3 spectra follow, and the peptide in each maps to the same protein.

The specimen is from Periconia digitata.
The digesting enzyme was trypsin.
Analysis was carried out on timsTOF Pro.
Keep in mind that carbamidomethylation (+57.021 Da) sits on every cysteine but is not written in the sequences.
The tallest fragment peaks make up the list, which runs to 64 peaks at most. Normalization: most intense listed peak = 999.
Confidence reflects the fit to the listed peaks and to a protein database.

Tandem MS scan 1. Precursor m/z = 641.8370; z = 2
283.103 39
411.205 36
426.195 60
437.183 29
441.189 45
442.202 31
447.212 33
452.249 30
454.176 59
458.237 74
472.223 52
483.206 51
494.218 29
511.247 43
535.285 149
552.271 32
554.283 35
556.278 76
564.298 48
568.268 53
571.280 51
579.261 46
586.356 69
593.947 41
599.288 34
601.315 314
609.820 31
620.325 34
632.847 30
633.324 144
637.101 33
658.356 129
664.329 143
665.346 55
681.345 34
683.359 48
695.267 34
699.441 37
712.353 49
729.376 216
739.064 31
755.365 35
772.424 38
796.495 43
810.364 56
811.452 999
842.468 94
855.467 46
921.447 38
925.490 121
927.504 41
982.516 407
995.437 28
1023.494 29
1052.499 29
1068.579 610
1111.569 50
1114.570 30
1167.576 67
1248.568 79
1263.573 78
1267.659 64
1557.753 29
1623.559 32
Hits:
1. VDPELASLGPER - 98%
Assigned peaks: y10 at 1068.579, y7 at 729.376, p-NH3++ at 633.324, y6 at 658.356, y8 at 842.468, y4 at 458.237, b7 at 712.353, b5 at 554.283

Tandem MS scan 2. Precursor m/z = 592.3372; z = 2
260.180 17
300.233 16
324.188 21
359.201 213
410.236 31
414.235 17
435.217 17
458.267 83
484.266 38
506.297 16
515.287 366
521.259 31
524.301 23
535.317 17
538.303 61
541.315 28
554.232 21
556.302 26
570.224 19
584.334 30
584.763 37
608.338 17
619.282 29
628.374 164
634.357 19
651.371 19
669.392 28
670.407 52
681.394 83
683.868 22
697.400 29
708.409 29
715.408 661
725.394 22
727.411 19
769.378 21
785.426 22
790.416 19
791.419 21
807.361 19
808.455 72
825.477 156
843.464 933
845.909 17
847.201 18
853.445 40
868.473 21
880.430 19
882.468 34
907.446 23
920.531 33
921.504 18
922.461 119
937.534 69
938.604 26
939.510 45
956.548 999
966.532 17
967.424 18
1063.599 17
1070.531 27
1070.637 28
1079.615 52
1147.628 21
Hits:
1. NILQSLGVPSR - 99%
Assigned peaks: y9 at 956.548, y8 at 843.464, y7 at 715.408, y5 at 515.287, y3 at 359.201, y6 at 628.374, b8 at 825.477, y4 at 458.267, b8-NH3 at 808.455, b5-H2O at 538.303, y9-NH3 at 939.510, y7-H2O at 697.400, b7-H2O at 708.409, b6 at 669.392, b5 at 556.302, b3-NH3 at 324.188, b6-H2O at 651.371, y10++ at 535.317

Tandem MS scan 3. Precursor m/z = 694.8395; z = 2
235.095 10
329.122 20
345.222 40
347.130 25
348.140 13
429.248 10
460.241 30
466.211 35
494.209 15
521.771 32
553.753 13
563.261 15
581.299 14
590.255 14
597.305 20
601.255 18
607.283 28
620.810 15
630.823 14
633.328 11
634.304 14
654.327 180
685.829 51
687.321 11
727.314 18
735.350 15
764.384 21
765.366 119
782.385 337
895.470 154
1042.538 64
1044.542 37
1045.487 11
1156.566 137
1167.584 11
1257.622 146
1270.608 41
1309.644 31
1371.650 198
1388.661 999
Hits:
1. MTNFIQGHDLGR - 99%
Assigned peaks: p at 1388.661, y7 at 782.385, y6 at 654.327, y8 at 895.470, y11 at 1257.622, y10 at 1156.566, y7-NH3 at 765.366, y9 at 1042.538, p-H2O++ at 685.829, y3 at 345.222, a4 at 466.211, y9++ at 521.771, y4 at 460.241, b5 at 607.283, y7-H2O at 764.384, y5 at 597.305, b3-H2O at 329.122, y11-NH3++ at 620.810, b6 at 735.350, b4 at 494.209, b5-NH3 at 590.255

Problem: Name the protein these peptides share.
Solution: Dipeptidyl-peptidase V (PDIGIT_LOCUS10922, A0A9W4XXH6).

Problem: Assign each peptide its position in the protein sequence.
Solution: VDPELASLGPER (438-449), MTNFIQGHDLGR (574-585), NILQSLGVPSR (663-673).

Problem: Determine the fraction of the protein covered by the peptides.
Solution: Covered residues: 35/719 (5%).